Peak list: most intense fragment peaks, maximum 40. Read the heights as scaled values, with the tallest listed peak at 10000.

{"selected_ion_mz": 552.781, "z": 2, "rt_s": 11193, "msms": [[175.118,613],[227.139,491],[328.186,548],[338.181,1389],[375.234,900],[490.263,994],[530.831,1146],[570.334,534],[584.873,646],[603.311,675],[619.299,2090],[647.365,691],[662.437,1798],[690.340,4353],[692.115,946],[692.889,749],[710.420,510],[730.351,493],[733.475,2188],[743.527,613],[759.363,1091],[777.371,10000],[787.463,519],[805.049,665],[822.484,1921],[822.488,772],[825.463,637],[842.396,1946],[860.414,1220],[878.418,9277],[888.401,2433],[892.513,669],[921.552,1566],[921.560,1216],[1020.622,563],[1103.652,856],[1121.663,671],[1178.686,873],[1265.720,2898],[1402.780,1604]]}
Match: (ac)-ALTSAEDLSR
Est. probability: 99%
Could also be: none found
PTMs: acetylation on the N-terminus
Calculated mass: 1103.5459 Da
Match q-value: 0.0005
Source protein: Importin N-terminal domain-containing protein (LOC112277181, A0A2K1L2N1)
Location: 2-11
Protein's organism: Physcomitrium patens
Neutral mass: 1103.547 Da
Order taken from the database: A1-L2, L8-S9
Identified fragments:
ion	m/z
y1	175.118
b2	227.139
b3	328.186
y3	375.234
y4	490.263
y5	619.299
y6	690.340
y7-18	759.363
y7	777.371
y8-18	860.414
y8	878.418

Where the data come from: The sample was sourced from Physcomitrium patens. Digest: trypsin. Note that the instrument was LTQ Orbitrap Velos.